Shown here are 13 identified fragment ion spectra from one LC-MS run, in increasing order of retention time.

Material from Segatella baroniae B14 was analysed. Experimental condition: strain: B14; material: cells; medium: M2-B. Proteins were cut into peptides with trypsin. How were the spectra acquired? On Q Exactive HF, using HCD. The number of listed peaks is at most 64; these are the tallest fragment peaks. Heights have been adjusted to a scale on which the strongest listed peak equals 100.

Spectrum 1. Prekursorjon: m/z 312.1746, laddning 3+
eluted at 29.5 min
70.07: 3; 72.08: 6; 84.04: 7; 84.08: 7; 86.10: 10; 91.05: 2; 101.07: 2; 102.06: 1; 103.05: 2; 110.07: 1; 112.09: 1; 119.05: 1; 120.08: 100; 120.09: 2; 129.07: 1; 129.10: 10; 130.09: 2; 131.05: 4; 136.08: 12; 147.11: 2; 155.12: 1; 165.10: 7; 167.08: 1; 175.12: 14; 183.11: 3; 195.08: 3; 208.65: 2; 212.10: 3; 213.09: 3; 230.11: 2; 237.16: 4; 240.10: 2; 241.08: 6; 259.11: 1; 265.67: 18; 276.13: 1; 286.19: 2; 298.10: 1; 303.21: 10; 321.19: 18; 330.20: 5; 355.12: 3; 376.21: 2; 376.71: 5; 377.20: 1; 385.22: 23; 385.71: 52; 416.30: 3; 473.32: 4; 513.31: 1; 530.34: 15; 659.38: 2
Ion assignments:
120.08,F immonium
385.71,y7-NH3²⁺
385.22,y7-H2O²⁺
321.19,y6-H2O²⁺
265.67,y5²⁺
530.34,y5
175.12,y1
303.21,y2
86.10,L/I immonium
84.04,E-H2O immonium
84.08,K-NH3 immonium
330.20,y6²⁺
237.16,y4²⁺
473.32,y4
416.30,y3
659.38,y6
101.07,Q immonium
208.65,y3²⁺
286.19,y2-NH3
112.09,R-NH3 immonium
102.06,E immonium
513.31,y5-NH3
276.13,b2
259.11,b2-NH3
Proposed peptide: FQEGGLKR (99%)
Protein match: Putative alkaline phosphatase (PBR_0795, D8E0H0); Protein positions: 50-57; Measured neutral mass: 933.502 Da; Stretches of unproven order: F1-Q2

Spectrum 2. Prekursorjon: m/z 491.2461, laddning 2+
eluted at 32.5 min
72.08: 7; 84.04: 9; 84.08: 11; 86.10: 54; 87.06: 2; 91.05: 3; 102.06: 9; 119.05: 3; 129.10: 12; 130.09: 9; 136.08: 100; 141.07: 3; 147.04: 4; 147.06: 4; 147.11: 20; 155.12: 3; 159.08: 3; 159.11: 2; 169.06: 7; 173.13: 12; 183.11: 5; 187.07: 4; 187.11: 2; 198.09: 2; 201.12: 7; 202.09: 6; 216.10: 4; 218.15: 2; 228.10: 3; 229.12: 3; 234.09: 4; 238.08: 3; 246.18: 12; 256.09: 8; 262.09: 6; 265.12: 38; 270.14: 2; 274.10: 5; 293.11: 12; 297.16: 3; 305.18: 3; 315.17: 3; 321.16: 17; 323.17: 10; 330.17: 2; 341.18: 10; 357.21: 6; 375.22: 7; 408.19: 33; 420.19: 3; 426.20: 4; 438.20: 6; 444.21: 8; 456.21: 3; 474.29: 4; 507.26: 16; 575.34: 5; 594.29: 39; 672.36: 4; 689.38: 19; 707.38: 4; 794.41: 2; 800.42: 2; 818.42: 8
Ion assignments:
136.08,Y immonium
265.12,a2
147.11,y1
689.38,y6
173.13,int(TV-CO)
246.18,y2
129.10,y1-H2O
293.11,b2
84.08,K-NH3 immonium
102.06,E immonium
130.09,y1-NH3
84.04,E-H2O immonium
444.21,int(ENTV)
818.42,y7
375.22,y3
201.12,int(TV)
72.08,V immonium
357.21,y3-H2O
183.11,int(TV-H2O)
575.34,y5
216.10,int(NT)
474.29,y4
672.36,y6-NH3
315.17,int(NTV)
297.16,int(NTV-H2O)
229.12,int(VE)
330.17,int(TVE)
800.42,y7-H2O
198.09,int(NT-H2O)
87.06,N immonium
Proposed peptide: YENTVEVK (99%)
Protein match: Putative polysaccharide biosynthesis protein (PBR_1868, D8DUW5); Protein positions: 434-441; Measured neutral mass: 980.478 Da; Stretches of unproven order: none

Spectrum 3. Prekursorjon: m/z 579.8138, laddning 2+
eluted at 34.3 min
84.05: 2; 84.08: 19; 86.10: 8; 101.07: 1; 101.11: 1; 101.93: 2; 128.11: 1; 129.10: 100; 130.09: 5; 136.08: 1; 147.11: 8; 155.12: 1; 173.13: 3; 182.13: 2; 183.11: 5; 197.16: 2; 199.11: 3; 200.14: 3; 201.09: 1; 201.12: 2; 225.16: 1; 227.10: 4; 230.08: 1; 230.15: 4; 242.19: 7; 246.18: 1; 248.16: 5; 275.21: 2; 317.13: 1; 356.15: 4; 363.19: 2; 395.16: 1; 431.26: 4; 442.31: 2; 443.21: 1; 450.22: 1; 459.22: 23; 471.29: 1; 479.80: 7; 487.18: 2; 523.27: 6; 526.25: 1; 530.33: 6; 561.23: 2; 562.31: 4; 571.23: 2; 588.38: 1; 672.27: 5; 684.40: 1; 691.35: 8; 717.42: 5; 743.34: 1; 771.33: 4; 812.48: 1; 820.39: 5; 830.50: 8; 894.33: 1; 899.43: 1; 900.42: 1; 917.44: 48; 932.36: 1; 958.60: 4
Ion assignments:
129.10,y1-H2O
917.44,y8
459.22,y8²⁺
84.08,K-NH3 immonium
147.11,y1
691.35,y6
86.10,L/I immonium
242.19,b2
523.27,y9²⁺
820.39,y7
672.27,int(PEEMGQ)
130.09,y1-NH3
356.15,int(PEE)
562.31,y5
431.26,y4
84.05,E-H2O immonium
487.18,int(PEEM)
246.18,y2
900.42,y8-NH3
899.43,y8-H2O
225.16,b2-NH3
101.07,Q immonium
317.13,int(MGQ)
450.22,y8-H2O²⁺
101.11,K immonium
Proposed peptide: IKPEEMGQVK (99%)
Protein match: Acyl carrier protein (acpP, D8DVV8); Protein positions: 57-66; Measured neutral mass: 1157.613 Da; Stretches of unproven order: G7-Q8
Further peaks fit a co-eluting peptide: VTKIEEALKK (2+, m/z 579.86): b2 201.12, y2 275.21, y5 588.38, y6 717.42, y7 830.50, y8 958.60

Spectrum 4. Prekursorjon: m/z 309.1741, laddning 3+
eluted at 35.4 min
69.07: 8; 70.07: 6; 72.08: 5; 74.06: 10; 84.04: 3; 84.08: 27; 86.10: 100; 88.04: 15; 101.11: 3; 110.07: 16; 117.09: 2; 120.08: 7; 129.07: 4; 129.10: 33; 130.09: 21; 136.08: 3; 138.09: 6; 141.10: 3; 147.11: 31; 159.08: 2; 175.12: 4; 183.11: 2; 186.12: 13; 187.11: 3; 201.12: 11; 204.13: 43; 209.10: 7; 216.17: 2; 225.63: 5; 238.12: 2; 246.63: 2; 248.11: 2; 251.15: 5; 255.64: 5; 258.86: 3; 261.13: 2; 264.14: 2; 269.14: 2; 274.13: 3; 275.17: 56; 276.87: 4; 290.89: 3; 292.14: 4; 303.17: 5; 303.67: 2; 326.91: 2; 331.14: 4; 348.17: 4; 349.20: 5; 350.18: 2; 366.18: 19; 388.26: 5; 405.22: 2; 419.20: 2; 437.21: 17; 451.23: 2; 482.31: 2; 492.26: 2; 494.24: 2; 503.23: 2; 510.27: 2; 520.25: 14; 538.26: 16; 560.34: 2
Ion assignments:
86.10,L/I immonium
275.17,y3
204.13,y2
129.10,y1-H2O
147.11,y1
84.08,K-NH3 immonium
130.09,y1-NH3
366.18,b3
437.21,b4
538.26,b5
110.07,H immonium
88.04,a1
520.25,b5-H2O
186.12,y2-H2O
201.12,a2
74.06,y1²⁺
209.10,int(HA)
138.09,y3²⁺
349.20,y7²⁺
303.17,prec-H2O³⁺
388.26,y4
251.15,int(LH)
348.17,b3-H2O
129.07,int(AG)
187.11,y2-NH3
101.11,K immonium
560.34,y6
510.27,a5
419.20,b4-H2O
Proposed peptide: DLHATIAGK (99%)
Protein match: FeS assembly ATPase SufC (sufC, D8DXH7); Protein positions: 6-14; Measured neutral mass: 924.500 Da; Stretches of unproven order: D1-L2

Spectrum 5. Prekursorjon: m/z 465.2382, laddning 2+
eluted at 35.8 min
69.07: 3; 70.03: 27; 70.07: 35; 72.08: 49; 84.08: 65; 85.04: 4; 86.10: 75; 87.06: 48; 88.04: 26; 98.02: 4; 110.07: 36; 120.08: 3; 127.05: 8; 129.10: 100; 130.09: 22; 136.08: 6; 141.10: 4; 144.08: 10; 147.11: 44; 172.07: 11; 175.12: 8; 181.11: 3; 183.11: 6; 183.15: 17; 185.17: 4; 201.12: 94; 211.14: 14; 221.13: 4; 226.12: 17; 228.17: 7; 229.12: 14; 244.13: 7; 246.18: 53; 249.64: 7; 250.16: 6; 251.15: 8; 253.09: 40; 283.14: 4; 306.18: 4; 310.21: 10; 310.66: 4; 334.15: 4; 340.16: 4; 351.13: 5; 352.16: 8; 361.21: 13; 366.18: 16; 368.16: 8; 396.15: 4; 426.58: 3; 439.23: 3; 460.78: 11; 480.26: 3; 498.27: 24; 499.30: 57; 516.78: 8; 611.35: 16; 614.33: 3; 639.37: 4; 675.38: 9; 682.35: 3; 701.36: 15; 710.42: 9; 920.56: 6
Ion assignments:
201.12,a2
86.10,L/I immonium
499.30,y4
72.08,V immonium
70.07,P immonium
88.04,a1
701.36,y6
229.12,b2
175.12,y1
250.16,y4²⁺
614.33,y5
Proposed peptide: DLSDPQVR (95%)
Protein match: Uncharacterized protein (PBR_0176, D8DZW9); Protein positions: 571-578; Measured neutral mass: 928.462 Da; Stretches of unproven order: D1-L2, P5-V7
Further peaks fit a co-eluting peptide: NGGDKPLVIHDVK (3+, m/z 464.59): y1 147.11, b2 172.07, y2 246.18, y3 361.21, y4 498.27, y5 611.35, b7 682.35, y6 710.42, y8 920.56

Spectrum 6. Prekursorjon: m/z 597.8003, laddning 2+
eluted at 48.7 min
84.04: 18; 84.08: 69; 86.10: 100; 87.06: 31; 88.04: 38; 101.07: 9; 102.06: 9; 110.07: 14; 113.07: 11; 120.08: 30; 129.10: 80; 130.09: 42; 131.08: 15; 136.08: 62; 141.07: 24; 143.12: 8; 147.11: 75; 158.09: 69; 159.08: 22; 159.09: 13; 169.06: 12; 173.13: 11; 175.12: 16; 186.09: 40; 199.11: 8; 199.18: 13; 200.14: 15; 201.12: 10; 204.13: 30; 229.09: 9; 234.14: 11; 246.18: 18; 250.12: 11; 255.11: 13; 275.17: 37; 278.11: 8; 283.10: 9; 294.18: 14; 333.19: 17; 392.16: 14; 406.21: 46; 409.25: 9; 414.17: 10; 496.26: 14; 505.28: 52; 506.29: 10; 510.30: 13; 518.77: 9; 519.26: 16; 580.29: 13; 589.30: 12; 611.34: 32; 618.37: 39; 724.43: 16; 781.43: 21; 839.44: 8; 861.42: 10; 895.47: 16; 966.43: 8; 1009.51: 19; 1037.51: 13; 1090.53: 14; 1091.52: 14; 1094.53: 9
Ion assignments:
86.10,L/I immonium
129.10,y1-H2O
147.11,y1
158.09,a2
84.08,K-NH3 immonium
136.08,Y immonium
505.28,y5
406.21,y4
130.09,y1-NH3
186.09,b2
618.37,y6
275.17,y3
87.06,a1
204.13,y2
781.43,y7
1009.51,y9
895.47,y8
392.16,int(NNY)
169.06,b2-NH3
250.12,int(NY-CO)
414.17,b4
229.09,int(NN)
283.10,b3-NH3
278.11,int(NY)
Proposed peptide: NANNYIVMAGK (99%)
Protein match: Nitroreductase family protein (PBR_2643, D8DX20); Protein positions: 66-76; Measured neutral mass: 1193.586 Da; Stretches of unproven order: N1-A2

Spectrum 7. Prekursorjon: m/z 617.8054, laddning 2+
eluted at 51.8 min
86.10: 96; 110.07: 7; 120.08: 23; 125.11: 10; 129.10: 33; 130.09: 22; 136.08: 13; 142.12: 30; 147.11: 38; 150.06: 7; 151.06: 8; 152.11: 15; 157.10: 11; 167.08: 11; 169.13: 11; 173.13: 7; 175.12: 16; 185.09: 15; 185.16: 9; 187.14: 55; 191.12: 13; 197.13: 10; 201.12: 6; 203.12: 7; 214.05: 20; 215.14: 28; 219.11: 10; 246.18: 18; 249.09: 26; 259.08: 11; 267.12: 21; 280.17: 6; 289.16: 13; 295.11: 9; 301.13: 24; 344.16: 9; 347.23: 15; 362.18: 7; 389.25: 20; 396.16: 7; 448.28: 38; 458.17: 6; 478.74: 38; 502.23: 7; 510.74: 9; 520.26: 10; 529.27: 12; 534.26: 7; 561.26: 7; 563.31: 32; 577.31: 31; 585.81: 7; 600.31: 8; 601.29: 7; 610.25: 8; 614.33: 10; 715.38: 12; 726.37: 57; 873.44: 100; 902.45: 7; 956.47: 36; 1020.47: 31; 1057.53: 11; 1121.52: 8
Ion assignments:
873.44,y7
86.10,L/I immonium
726.37,y6
187.14,a2
478.74,y8-CH4SO²⁺
147.11,y1
448.28,y4
956.47,y8-CH4SO
129.10,y1-H2O
563.31,y5
1020.47,y8
215.14,b2
249.09,int(TM(ox))
120.08,F immonium
130.09,y1-NH3
267.12,int(M(ox)F-CO)
246.18,y2
347.23,y3
136.08,Y immonium
529.27,y9-CH4SO²⁺
1057.53,y9-CH4SO
197.13,b2-H2O
510.74,y8²⁺
344.16,b3-H2O
295.11,int(M(ox)F)
1121.52,y9
173.13,int(TV-CO)
396.16,int(TM(ox)F)
362.18,b3
502.23,y8-NH3²⁺
585.81,prec-CH4SO²⁺
561.26,y9²⁺
458.17,int(M(ox)FY)
201.12,int(TV)
Proposed peptide: LTM(ox)FYDTTVK (99%)
Protein match: Putative lipoprotein (PBR_1938, D8DWB0); Protein positions: 267-276; Measured neutral mass: 1233.596 Da; Stretches of unproven order: none

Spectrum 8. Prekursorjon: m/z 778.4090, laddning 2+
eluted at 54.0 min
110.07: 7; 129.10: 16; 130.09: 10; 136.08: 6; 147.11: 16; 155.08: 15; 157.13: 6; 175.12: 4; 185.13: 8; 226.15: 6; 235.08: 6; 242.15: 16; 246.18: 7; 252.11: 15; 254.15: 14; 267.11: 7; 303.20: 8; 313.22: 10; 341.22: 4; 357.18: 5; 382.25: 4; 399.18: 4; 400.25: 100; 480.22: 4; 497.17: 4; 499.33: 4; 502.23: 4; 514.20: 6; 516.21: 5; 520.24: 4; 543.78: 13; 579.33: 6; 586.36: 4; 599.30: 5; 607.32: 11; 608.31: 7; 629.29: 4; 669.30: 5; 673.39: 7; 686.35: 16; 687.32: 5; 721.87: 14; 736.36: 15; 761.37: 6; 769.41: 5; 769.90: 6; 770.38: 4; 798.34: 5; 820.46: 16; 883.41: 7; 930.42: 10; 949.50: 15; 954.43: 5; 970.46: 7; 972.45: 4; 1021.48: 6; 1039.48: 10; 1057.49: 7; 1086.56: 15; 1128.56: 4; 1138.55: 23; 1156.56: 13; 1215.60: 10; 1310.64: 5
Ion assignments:
400.25,y4
1138.55,b11-H2O
129.10,y1-H2O
242.15,b3
820.46,y8
686.35,y13²⁺
147.11,y1
155.08,int(PG)
949.50,y9
736.36,b7
1086.56,y10
254.15,int(VPG)
721.87,y14²⁺
1156.56,b11
543.78,y10²⁺
607.32,b6
1039.48,b10-H2O
313.22,a4
130.09,y1-NH3
1215.60,y11
303.20,y3
185.13,b2
246.18,y2
673.39,y7
1057.49,b10
110.07,H immonium
267.11,int(EH)
970.46,b9
579.33,a6
769.90,prec-NH3²⁺
157.13,a2
599.30,y11-H2O²⁺
769.41,prec-H2O²⁺
357.18,int(AGVE)
1310.64,b13
1128.56,a11
341.22,b4
382.25,y4-H2O
520.24,b10-H2O²⁺
586.36,y6
499.33,y5
Proposed peptide: IAGVEHEFSSVPGVK (99%)
Protein match: DNA-directed RNA polymerase subunit alpha (rpoA, D8E034); Protein positions: 59-73; Measured neutral mass: 1554.803 Da; Stretches of unproven order: none

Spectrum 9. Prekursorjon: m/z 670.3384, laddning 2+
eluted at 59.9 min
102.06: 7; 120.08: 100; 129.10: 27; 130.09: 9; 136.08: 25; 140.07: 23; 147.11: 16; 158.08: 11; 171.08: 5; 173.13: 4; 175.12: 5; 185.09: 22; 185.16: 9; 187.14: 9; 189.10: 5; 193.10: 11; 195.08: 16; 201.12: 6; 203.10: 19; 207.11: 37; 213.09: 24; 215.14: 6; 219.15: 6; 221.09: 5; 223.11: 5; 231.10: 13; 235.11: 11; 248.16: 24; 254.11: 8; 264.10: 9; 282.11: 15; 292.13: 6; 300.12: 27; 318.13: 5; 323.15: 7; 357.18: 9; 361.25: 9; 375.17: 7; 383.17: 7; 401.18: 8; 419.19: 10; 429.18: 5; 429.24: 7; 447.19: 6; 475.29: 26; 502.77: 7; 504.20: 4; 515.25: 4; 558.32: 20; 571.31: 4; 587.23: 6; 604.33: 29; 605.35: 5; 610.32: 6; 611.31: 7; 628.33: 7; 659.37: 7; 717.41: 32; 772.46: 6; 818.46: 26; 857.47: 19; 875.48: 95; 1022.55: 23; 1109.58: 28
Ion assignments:
120.08,F immonium
875.48,y8
207.11,int(SF-CO)
717.41,y6
604.33,y5
1109.58,y10
300.12,b3-H2O
129.10,y1-H2O
818.46,y7
475.29,y4
213.09,b2-H2O
248.16,y2
1022.55,y9
203.10,a2
857.47,y8-H2O
147.11,y1
231.10,b2
235.11,int(SF)
357.18,int(LEN)
187.14,int(TL-CO)
130.09,y1-NH3
361.25,y3
429.24,y8-H2O²⁺
102.06,a1
502.77,y9-H2O²⁺
447.19,b4-H2O
215.14,int(TL)
292.13,int(SFG)
318.13,b3
Proposed peptide: ETSFGTLENITK (99%)
Protein match: TonB-dependent receptor domain protein (PBR_1931, D8DWA3); Protein positions: 324-335; Measured neutral mass: 1338.662 Da; Stretches of unproven order: E1-T2

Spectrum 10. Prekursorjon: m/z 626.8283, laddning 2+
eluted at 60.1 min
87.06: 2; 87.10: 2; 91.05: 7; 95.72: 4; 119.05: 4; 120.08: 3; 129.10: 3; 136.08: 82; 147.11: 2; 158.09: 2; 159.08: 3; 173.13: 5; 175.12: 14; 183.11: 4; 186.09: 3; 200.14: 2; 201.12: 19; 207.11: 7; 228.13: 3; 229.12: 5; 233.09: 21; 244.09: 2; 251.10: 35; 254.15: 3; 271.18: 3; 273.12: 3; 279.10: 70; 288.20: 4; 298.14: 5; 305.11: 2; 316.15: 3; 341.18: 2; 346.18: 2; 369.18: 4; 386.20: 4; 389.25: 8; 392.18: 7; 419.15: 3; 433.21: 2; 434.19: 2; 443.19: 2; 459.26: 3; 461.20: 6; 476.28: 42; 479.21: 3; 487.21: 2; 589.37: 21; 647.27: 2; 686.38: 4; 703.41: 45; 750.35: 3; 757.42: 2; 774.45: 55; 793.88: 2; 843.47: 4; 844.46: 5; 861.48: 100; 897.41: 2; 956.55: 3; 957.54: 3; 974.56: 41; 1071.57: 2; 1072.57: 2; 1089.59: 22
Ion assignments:
861.48,y8
136.08,Y immonium
279.10,b2
774.45,y7
703.41,y6
476.28,y4
974.56,y9
251.10,a2
1089.59,y10
589.37,y5
201.12,int(LS)
175.12,y1
389.25,y3
392.18,b3
461.20,b4-H2O
844.46,y8-NH3
229.12,int(DL)
173.13,int(LS-CO)
298.14,int(DLS-H2O)
843.47,y8-H2O
386.20,int(LSAN)
183.11,int(LS-H2O)
288.20,y2
686.38,y6-NH3
316.15,int(DLS)
271.18,y2-NH3
273.12,int(SAN)
479.21,b4
459.26,y4-NH3
186.09,int(AN)
957.54,y9-NH3
159.08,int(SA)
228.13,int(NI)
956.55,y9-H2O
757.42,y7-NH3
158.09,y1-NH3
200.14,int(NI-CO)
647.27,b6-NH3
1072.57,y10-NH3
87.06,N immonium
1071.57,y10-H2O
Proposed peptide: YDLSANISTLR (99%)
Protein match: TonB-dependent outer membrane receptor (PBR_0340, D8DXZ1); Protein positions: 794-804; Measured neutral mass: 1251.642 Da; Stretches of unproven order: none

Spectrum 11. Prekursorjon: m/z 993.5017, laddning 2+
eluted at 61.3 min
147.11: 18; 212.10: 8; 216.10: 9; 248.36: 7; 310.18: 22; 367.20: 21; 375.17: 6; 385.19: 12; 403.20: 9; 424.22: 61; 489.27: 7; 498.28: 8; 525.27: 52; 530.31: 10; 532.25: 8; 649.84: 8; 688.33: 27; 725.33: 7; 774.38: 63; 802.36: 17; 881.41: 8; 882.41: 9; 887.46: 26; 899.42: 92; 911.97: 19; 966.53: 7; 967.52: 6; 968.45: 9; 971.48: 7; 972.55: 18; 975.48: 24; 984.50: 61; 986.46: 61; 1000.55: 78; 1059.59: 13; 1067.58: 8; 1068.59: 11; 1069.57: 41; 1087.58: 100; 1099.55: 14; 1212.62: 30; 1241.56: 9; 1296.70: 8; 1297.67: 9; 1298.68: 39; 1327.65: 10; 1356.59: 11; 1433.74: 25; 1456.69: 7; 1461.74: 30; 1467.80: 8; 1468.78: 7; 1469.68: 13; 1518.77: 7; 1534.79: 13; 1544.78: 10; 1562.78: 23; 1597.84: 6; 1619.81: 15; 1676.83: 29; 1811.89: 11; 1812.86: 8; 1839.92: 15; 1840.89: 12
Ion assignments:
1087.58,b9
899.42,y8
1000.55,b8
774.38,b6
984.50,prec-H2O²⁺
424.22,y4
986.46,y9
525.27,y5
1069.57,b9-H2O
1298.68,b11
1461.74,b12
1212.62,y11
1676.83,b15
688.33,y6
887.46,b7
1433.74,a12
1562.78,b13
310.18,y2
367.20,y3
911.97,y16²⁺
972.55,a8
147.11,y1
1619.81,b14
1099.55,y10
1059.59,a9
1534.79,a13
1544.78,b13-H2O
530.31,b4
1327.65,y12
216.10,int(TGG)
882.41,y8-H2O isotope
968.45,y9-H2O
881.41,y8-H2O
212.10,int(PN)
649.84,b11²⁺
1456.69,y13
375.17,int(PNY)
Proposed peptide: YPLREDLLSPNYTGGYK (99%)
Protein match: Putative lipoprotein (PBR_0861, D8E0N4); Protein positions: 59-75; Measured neutral mass: 1984.989 Da; Stretches of unproven order: P2-R4, P10-N11

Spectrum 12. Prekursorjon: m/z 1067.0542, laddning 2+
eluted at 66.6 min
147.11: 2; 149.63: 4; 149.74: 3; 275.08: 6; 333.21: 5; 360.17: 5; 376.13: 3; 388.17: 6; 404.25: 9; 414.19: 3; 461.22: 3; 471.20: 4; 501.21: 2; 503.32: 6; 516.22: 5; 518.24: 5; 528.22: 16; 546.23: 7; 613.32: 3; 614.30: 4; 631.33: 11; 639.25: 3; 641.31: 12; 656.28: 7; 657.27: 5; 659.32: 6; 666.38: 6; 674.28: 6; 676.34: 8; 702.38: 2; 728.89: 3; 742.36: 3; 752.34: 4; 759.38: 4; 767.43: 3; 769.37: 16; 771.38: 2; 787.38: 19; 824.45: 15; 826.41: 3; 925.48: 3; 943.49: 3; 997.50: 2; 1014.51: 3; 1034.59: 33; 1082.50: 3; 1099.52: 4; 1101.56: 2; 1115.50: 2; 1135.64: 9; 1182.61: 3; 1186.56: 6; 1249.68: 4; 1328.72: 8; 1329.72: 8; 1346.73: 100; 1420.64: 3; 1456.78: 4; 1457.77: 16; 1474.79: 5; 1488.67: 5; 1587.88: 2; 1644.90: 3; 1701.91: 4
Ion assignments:
1346.73,y13
1034.59,y10
787.38,b8
769.37,b8-H2O
1457.77,y14-NH3
528.22,b6-H2O
824.45,y8
641.31,b7-H2O
631.33,a7
404.25,y4
1135.64,y11
1329.72,y13-NH3
1328.72,y13-H2O
546.23,b6
388.17,int(C(cam)GGL)
275.08,int(C(cam)GG)
666.38,y6
659.32,b7
503.32,y5
1474.79,y14
518.24,a6
333.21,y3
1456.78,y14-H2O
1249.68,y12
471.20,b5-H2O
1701.91,y17
1099.52,b11
759.38,a8
767.43,y7
1644.90,y16
1082.50,b11-NH3
728.89,y14-H2O²⁺
376.13,int(GTC(cam)G)
1587.88,y15
147.11,y1
Proposed peptide: IGTC(cam)GGLQPNTPIGTYVASVK (99%)
Protein match: Uridine phosphorylase (udp, D8DYI9); Protein positions: 116-136; Measured neutral mass: 2132.094 Da; Stretches of unproven order: I1-C4, P12-I13, S19-V20

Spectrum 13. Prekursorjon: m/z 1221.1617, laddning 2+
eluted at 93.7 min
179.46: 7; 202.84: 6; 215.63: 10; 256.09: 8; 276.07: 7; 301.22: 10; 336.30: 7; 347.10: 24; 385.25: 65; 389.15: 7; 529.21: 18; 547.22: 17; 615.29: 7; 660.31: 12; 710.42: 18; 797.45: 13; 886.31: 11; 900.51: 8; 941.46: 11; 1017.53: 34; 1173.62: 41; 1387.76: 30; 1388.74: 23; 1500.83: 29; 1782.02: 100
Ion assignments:
1782.02,y17
385.25,y3
1173.62,y11
1017.53,y9
1387.76,y13
1500.83,y14
347.10,int(AC(cam)D)
529.21,b5-H2O
710.42,y6
547.22,b5
797.45,y7
660.31,b6
276.07,int(C(cam)D)
389.15,int(C(cam)DI)
Proposed peptide: SIAC(cam)DIPALLTLGVGYSPIDPLR (90%)
Protein match: Outer membrane protein transport protein (Ompp1/fadl/todx) (PBR_2302, D8DU37); Protein positions: 365-387; Measured neutral mass: 2440.309 Da; Stretches of unproven order: S1-D5, P7-L9, T11-L12, G13-V14, G15-Y16, P18-D20, P21-R23